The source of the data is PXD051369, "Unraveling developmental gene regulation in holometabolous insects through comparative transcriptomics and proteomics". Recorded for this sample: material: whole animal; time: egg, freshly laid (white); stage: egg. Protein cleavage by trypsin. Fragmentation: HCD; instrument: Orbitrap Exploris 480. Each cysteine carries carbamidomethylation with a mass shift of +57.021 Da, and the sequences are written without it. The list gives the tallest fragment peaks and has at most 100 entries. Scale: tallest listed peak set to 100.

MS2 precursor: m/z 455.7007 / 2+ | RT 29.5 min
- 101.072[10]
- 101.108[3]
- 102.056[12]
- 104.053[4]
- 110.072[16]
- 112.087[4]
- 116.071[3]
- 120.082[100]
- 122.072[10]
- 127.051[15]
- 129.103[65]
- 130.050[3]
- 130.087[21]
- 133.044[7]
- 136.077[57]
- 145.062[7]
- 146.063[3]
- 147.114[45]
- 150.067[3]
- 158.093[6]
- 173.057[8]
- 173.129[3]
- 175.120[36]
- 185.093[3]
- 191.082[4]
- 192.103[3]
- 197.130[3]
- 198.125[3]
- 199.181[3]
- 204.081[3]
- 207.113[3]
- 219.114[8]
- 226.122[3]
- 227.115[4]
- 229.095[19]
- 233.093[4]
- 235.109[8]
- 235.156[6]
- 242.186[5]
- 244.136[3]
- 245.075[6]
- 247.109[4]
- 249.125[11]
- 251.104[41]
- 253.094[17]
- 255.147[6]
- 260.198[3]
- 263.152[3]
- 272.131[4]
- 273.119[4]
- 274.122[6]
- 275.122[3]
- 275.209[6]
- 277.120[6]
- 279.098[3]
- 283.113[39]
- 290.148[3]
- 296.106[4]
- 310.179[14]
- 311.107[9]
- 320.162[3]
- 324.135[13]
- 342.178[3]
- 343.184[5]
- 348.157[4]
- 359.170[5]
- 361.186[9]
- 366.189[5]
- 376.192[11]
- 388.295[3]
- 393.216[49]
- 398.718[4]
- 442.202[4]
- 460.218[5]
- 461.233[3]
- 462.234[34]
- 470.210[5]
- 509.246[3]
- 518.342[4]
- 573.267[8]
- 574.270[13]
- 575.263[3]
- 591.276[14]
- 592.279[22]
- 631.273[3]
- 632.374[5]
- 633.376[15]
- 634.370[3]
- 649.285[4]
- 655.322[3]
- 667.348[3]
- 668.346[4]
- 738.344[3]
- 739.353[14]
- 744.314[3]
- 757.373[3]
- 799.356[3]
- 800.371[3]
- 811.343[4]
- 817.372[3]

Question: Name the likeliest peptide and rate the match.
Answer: GDFETADR, 0.99

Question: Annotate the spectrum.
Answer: Imm-E (102.06), Imm-R-NH3 (112.09), Imm-F (120.08), a2 (145.06), y1-NH3 (158.09), b2 (173.06), y1 (175.12), y2-NH3 (273.12), y2 (290.15), y3 (361.19), y4 (462.23), y5-H2O (573.27), y5 (591.28), y6 (738.34)

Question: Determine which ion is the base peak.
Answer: The peak at m/z 120.082 is assigned to Imm-F, which represents the immonium ion of phenylalanine.

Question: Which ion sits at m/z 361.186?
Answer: You are looking at y3 at m/z 361.186, which corresponds to the last 3 residues (ADR), charge 1+.

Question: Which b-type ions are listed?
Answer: b2.

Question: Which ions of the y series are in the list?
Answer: y1, y2, y3, y4, y5 and y6.